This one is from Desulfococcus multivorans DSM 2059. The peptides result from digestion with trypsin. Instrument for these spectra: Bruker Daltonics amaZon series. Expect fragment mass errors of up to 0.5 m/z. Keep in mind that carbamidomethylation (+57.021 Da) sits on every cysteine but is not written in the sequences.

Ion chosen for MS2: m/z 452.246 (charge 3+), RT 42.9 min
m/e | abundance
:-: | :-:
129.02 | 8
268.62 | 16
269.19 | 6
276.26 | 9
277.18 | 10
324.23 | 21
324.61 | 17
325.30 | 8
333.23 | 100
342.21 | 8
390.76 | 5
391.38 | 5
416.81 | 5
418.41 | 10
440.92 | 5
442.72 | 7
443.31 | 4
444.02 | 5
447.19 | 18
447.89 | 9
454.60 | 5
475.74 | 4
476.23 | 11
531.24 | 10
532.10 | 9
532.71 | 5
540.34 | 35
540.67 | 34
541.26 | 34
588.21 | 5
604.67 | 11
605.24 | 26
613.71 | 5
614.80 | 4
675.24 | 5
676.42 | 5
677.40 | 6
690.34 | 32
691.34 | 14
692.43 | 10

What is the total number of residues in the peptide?
11 residues long.

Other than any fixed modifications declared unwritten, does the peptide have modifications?
No reportable modification.

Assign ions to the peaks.
129.02 y1-H2O | 268.62 y4 2+ | 276.26 b2 | 324.23 y5-H2O 2+ | 333.23 y5 2+ | 390.76 y6 2+ | 475.74 y8 2+ | 476.23 b4 | 540.34 y9 2+ | 605.24 b10 2+ | 690.34 b6 | 691.34 b6 13C

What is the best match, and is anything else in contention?
1. FKEAVDENFKK (0.99)